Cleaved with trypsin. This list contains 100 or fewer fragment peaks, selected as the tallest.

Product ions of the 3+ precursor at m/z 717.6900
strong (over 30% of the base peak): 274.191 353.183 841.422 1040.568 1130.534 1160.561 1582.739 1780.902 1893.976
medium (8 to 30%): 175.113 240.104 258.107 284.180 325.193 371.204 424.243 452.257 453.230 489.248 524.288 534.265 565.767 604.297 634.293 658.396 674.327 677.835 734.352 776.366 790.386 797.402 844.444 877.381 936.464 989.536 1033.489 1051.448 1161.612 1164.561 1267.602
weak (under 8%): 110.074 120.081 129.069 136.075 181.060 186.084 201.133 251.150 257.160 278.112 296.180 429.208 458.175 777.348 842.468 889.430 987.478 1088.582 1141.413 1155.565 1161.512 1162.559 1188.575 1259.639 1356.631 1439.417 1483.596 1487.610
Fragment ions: y11 1130.534 | y16(2+) 841.422 | y17 1780.902 | y18 1893.976 | y15 1582.739 | b3-18 353.183 | b2-18 240.104 | b2 258.107 | y14(2+) 734.352 | y10 1033.489 | b4-18 452.257 | y5 604.297 | y11(2+) 565.767 | y7 790.386 | b4-17 453.230 | y12(2+) 634.293 | y8 877.381 | b3 371.204 | b18-18(2+) 936.464 | y13(2+) 677.835 | y12 1267.602 | y1 175.113 | H immonium 110.074
Interpretation: EQIVVDLSHPGVSADDQVSR (99%)
Modified residues: none
Explained intensity: 52%
Cleavages seen: 13 of 19
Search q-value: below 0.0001
Precursor neutral mass: 2150.048 Da
Order not shown by the fragments: E1-Q2, G11-V12, A14-D15, D16-S19